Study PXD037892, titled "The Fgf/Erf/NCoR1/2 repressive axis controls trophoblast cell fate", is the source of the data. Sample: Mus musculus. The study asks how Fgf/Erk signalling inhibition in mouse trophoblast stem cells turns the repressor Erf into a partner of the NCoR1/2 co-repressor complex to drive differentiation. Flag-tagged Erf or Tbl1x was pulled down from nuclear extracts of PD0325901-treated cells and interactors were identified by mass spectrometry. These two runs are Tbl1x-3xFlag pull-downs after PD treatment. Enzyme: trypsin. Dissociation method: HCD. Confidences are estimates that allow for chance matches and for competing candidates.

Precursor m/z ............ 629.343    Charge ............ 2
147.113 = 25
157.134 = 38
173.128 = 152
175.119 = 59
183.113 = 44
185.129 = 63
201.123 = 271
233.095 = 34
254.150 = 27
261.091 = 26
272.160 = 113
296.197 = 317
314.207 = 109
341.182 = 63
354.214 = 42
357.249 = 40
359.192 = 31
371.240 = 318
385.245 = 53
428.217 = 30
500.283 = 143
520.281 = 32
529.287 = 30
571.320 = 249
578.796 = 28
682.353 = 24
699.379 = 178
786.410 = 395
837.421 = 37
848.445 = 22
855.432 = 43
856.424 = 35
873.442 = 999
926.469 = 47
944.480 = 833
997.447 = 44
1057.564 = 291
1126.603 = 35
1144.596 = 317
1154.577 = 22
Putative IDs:
* ISLASSQAEPVR (high)
Calculated monoisotopic mass: 1256.6725 Da
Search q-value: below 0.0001
Protein match: Proliferation marker protein Ki-67 (Mki67, E9PVX6)
Organism: Mus musculus
Precursor neutral mass: 1256.671 Da
Fragment matches: 873.442 (y8), 944.480 (y9), 786.410 (y7), 371.240 (y3), 296.197 (b3-H2O), 1144.596 (y11), 1057.564 (y10), 201.123 (b2), 571.320 (y5), 699.379 (y6), 173.128 (a2), 500.283 (y4), 272.160 (int(SLA)), 314.207 (b3), 185.129 (int(LA)), 175.119 (y1), 385.245 (b4), 926.469 (y9-H2O), 183.113 (b2-H2O), 855.432 (y8-H2O), 354.214 (y3-NH3), 357.249 (a4), 157.134 (int(LA-CO)), 856.424 (y8-NH3), 520.281 (y10-H2O^2), 359.192 (int(SLAS)), 529.287 (y10^2), 428.217 (y8-H2O^2), 254.150 (int(SLA-H2O)), 682.353 (y6-NH3)